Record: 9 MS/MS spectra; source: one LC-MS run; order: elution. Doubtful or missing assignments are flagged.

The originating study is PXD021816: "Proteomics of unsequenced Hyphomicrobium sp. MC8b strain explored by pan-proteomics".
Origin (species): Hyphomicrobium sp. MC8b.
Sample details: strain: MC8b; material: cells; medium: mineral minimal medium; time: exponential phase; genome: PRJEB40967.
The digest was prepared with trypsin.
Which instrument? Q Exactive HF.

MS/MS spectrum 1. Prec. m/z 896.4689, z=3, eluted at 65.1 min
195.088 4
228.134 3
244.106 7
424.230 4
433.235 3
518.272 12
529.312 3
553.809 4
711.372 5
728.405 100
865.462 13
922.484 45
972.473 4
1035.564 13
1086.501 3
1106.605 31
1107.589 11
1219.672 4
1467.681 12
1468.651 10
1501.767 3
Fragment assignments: none
Plausible peptides: unidentified

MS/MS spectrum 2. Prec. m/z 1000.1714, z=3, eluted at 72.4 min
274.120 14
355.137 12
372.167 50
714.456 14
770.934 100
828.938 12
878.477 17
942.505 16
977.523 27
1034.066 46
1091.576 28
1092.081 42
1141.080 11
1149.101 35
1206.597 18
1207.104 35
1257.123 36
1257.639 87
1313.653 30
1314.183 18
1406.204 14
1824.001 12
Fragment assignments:
ion	m/z
y17++	977.523
y18++	1034.066
y19++	1091.576
y20++	1149.101
y21++	1206.597
y22++	1257.123
y23++	1313.653
y25++	1406.204
b3+	372.167
b3-NH3+	355.137
y19++ isotope	1092.081
y21++ isotope	1207.104
Plausible peptides:
1. WGQLTDDDIAKVNGNREQLEGILQER via the M+1 peak (0.90)

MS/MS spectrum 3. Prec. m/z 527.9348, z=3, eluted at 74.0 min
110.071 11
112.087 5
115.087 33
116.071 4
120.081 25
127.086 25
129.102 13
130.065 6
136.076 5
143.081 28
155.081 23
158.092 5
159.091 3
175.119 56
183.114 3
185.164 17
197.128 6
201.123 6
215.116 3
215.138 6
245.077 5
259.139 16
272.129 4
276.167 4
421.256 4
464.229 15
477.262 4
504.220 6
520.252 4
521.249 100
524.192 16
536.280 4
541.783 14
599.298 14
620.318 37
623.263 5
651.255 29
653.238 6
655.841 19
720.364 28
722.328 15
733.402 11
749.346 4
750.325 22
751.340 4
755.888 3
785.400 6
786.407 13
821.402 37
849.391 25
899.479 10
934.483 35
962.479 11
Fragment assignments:
ion	m/z
y1+	175.119
y2+	276.167
y4+	464.229
y5+	521.249
y6+	620.318
y7+	733.402
y10++	541.783
y11++	599.298
y12++	655.841
y13++	720.364
y14++	755.888
b2+	143.081
b6+	651.255
b7+	750.325
b8+	849.391
b9+	962.479
y1-NH3+	158.092
y2-NH3+	259.139
y5-NH3+	504.220
a2+	115.087
a6+	623.263
a7+	722.328
a8+	821.402
a9+	934.483
R-NH3 immonium	112.087
Plausible peptides:
1. AAEIDEVVLVGGMTR with a sodium ion in place of a proton (+21.982 Da) (unlocalised) (0.90)

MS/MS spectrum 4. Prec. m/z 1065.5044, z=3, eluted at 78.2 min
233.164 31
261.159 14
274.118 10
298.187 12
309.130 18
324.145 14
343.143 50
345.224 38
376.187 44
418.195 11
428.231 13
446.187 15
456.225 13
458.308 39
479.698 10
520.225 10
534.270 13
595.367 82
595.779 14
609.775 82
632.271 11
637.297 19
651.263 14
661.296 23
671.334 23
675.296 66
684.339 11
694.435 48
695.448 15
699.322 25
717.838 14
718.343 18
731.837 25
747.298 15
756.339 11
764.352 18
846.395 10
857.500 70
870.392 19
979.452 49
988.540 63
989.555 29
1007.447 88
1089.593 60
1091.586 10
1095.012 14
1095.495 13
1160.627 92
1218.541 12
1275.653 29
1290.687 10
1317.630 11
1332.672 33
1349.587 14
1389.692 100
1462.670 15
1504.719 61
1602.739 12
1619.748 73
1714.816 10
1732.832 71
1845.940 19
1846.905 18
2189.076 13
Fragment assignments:
ion	m/z
y3+	345.224
y4+	458.308
y5+	595.367
y5++	298.187
y6+	694.435
y8+	988.540
y9+	1089.593
y10+	1160.627
y11+	1275.653
y12+	1332.672
y13+	1389.692
y14+	1504.719
y15+	1619.748
y16+	1732.832
b2+	261.159
b12+	1349.587
b13+	1462.670
y16-H2O+	1714.816
a2+	233.164
internal MPN	343.143
internal MPNL	456.225
Plausible peptides:
1. LFEW(diox)GDGGMPNLILDDGGDATM(ox)FVHLGLR (0.45)
2. LFEWGDGGM(diox)PNLILDDGGDATM(ox)FVHLGLR (0.35)
The peaks do not settle the modification site.

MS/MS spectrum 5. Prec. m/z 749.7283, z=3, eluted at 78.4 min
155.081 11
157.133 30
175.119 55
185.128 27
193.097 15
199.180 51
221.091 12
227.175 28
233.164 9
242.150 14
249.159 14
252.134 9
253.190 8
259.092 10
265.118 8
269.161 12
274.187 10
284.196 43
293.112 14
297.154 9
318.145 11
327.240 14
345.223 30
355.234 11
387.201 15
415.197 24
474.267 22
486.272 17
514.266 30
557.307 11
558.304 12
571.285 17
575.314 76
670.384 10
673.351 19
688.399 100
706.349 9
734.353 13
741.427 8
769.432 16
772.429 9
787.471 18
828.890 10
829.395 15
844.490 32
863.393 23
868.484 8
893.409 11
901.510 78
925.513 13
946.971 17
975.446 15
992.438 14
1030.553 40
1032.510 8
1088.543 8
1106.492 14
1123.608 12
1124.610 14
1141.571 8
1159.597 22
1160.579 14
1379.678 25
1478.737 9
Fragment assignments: none
Plausible peptides: unassigned

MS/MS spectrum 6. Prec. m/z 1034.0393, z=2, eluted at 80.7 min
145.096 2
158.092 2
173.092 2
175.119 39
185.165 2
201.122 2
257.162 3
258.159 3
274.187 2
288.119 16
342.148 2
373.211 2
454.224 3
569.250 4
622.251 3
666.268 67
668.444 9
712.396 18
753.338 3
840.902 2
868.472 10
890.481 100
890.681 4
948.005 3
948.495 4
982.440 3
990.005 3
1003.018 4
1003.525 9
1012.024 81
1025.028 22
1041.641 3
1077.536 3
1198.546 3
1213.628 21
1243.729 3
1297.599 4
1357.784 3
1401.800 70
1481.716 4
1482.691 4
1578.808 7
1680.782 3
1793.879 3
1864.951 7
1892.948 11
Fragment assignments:
ion	m/z
y1+	175.119
y2+	274.187
y10+	1041.641
y12+	1243.729
y14+	1401.800
y18++	890.481
y19++	948.005
b2+	173.092
b3+	288.119
b7+	666.268
b14+	1297.599
b16+	1481.716
b18+	1680.782
b19+	1793.879
b20+	1892.948
y1-NH3+	158.092
y2-NH3+	257.162
y16-NH3+	1578.808
b5-H2O+	454.224
a2+	145.096
a20+	1864.951
parent-H2O++	1025.028
internal TV	201.122
Plausible peptides:
1. TADLAGDGTTTATVLAQAIVR + a sodium ion in place of a proton (+21.982 Da) (site open) (0.90)

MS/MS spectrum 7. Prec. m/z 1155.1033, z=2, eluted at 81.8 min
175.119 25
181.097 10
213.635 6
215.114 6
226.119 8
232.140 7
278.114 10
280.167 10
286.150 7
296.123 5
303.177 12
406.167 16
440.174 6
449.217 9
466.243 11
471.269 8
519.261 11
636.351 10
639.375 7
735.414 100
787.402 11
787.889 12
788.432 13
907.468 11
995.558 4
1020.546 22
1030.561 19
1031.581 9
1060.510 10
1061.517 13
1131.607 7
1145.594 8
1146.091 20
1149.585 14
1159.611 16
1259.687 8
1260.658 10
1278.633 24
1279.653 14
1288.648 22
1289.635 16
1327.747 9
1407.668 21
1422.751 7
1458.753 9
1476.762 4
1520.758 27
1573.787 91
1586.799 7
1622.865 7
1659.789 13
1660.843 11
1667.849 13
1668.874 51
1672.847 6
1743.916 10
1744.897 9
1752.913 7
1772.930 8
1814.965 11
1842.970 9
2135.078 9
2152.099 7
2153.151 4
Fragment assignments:
ion	m/z
y1+	175.119
y2+	232.140
y3+	303.177
y4+	466.243
y6+	636.351
y7+	735.414
y9+	907.468
y10+	1020.546
y11+	1149.585
y12+	1278.633
y13+	1407.668
y14+	1520.758
b2+	278.114
b3+	406.167
b4+	519.261
b6+	788.432
b8+	1030.561
b9+	1159.611
b10+	1288.648
b12+	1458.753
b13+	1573.787
b13++	787.402
b14+	1672.847
b15+	1743.916
b16+	1842.970
y2-NH3+	215.114
y3-NH3+	286.150
y4-NH3+	449.217
y16-NH3+	1772.930
a10+	1260.658
a16+	1814.965
parent-H2O++	1145.594
parent-NH3++	1146.091
Plausible peptides:
1. YNQLIRIEEELGDVAVYAGR via the M+1 peak (0.99)

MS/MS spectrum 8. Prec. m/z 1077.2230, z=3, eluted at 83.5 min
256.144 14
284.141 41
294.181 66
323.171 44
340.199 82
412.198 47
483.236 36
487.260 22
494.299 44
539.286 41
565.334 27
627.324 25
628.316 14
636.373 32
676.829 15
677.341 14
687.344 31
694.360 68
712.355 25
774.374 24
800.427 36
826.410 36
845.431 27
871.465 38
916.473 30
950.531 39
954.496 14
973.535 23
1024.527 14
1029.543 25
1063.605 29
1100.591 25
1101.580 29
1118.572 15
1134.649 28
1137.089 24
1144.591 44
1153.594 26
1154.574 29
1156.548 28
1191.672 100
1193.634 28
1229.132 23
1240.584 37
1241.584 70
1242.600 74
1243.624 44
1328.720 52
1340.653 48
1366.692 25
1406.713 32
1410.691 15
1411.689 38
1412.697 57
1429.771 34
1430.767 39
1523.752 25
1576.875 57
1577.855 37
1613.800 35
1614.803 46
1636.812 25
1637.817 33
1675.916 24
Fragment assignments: none
Plausible peptides: not identified

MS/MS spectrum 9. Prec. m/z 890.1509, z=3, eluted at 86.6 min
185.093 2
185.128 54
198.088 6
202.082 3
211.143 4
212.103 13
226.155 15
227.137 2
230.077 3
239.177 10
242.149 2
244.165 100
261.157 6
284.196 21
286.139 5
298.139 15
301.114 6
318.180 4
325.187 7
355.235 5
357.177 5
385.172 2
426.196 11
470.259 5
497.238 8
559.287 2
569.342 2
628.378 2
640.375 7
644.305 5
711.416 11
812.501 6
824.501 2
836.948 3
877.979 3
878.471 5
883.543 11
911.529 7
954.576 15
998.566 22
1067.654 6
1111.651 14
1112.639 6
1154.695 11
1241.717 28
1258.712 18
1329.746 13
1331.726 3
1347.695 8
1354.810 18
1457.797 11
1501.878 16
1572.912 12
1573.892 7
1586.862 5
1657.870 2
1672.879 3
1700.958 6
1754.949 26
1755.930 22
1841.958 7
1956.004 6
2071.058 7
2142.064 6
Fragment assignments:
ion	m/z
y2+	244.165
y11+	1112.639
b2+	185.128
b3+	284.196
b4+	355.235
b5+	470.259
b17+	1755.930
b17++	878.471
y2-H2O+	226.155
y2-NH3+	227.137
y13-NH3++	640.375
internal AVA	242.149
internal VAD	286.139
internal PAE	298.139
internal ADN	301.114
internal AVAD	357.177
internal SPAE	385.172
Plausible peptides:
1. IAVADNSPAEKQFLASLAAALNIDPK via the M+1 peak (0.80)